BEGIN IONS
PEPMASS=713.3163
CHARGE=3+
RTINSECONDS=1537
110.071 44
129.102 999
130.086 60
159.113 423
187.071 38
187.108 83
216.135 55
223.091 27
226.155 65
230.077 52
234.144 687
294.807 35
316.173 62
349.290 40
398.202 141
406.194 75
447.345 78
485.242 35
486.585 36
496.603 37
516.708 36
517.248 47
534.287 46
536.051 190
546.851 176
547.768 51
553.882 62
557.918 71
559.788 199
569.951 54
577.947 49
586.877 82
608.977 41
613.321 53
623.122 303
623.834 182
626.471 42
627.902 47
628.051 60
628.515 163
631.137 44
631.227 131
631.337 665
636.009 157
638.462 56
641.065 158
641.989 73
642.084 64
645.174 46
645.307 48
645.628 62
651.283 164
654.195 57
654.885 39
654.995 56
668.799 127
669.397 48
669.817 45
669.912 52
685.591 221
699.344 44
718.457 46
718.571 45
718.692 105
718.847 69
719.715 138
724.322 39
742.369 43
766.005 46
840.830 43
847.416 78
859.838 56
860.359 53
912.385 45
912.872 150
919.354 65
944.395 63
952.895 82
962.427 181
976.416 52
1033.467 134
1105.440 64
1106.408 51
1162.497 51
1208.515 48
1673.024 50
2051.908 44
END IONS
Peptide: SVKNDEESTDADSEPKGDSK
Chance of being right: 99%
Theoretical neutral mass: 2136.9295 Da; Error: -1.1 ppm; Backbone bonds with an ion: 10 of 19; From protein: Cylicin-1 (CYLC1, P35663); Position in protein: 436-455; Taxon: Homo sapiens
Peak assignments:
ion	m/z
y1-H2O	129.102
y1-NH3	130.086
a2	159.113
b2	187.108
y2-H2O	216.135
y2	234.144
y6^2+	316.173
PKGD internal	398.202
y4	406.194
y10^2+	517.248
y5	534.287
y6-H2O	613.321
y6	631.337
y18^3+	651.283
y13^2+	668.799
y14-H2O^2+	724.322
y7-H2O	742.369
y8	847.416
y17^2+	912.385
b18-NH3^2+	944.395
b18^2+	952.895
y9	962.427
y18^2+	976.416
y10	1033.467

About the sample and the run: Sample origin: Homo sapiens. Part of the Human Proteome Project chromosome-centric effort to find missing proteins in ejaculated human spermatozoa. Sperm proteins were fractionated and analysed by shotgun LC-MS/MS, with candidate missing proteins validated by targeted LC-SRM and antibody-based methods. Conditions of this sample: material: ejaculated spermatozoa. Cleavage enzyme: trypsin. Peptide fragmentation: HCD.